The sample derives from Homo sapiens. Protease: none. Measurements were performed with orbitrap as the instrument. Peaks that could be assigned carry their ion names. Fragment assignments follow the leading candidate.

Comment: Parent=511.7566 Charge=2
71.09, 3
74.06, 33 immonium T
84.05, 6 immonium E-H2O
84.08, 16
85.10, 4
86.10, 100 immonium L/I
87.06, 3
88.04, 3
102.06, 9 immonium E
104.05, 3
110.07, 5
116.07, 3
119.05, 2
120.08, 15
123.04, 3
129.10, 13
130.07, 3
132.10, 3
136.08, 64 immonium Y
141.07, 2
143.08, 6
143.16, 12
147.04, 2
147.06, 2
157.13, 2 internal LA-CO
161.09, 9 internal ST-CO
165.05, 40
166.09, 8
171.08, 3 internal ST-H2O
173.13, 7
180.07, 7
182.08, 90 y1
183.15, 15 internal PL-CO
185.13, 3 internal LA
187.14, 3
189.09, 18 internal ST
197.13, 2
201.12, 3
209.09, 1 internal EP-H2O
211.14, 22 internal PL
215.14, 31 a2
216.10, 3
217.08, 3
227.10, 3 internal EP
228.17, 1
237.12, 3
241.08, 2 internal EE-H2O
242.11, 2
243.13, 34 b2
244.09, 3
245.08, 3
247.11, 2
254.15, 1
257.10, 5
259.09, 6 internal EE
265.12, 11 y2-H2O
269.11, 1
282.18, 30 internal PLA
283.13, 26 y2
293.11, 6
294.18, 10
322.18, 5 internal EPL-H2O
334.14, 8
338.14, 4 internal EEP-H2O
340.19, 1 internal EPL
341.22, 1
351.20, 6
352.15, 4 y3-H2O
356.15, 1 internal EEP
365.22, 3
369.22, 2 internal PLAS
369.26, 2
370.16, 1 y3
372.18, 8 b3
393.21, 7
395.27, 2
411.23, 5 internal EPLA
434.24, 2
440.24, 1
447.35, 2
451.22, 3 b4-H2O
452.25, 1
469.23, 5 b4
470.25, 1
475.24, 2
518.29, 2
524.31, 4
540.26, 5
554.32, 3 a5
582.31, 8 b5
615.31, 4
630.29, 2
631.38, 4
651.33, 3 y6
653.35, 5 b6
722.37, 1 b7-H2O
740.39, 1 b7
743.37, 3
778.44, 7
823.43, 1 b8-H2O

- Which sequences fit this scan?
  1. LEEPLASTY (confidence 0.99)